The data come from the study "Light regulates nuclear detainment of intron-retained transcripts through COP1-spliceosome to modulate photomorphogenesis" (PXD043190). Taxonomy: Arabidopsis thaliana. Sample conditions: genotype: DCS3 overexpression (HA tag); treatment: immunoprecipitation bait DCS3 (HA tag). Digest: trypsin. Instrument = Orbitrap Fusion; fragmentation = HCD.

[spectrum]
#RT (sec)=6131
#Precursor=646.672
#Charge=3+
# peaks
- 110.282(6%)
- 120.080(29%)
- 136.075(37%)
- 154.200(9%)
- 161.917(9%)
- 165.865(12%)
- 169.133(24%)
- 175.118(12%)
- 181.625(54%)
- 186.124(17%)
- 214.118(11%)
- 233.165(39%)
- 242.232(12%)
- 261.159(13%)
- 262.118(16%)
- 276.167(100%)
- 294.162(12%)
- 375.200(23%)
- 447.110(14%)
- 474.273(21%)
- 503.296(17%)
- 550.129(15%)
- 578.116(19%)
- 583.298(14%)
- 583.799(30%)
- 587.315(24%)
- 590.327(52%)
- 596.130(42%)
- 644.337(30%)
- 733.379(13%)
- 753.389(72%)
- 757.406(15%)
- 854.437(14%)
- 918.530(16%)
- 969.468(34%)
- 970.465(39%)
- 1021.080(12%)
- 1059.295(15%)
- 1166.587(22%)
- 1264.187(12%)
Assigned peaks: y1 +R (175.118); y2 +T (276.167); y5 +PVD (587.315); y5^2 (294.162); y6 +G (644.337); y7 +L (757.406); y8 +N[-17.0265] (854.437); y9 +D (969.468); y11^2 +PV (583.298); b2 +IF (261.159); b3 +N (375.200); b4 +V (474.273); a2 (233.165); immonium F (120.080); y9 13C (970.465)
Candidate peptides:
- IFNVLGEPVDN[-17.0265]LGPVDTR: 75%
Neutral mass: 1936.994 Da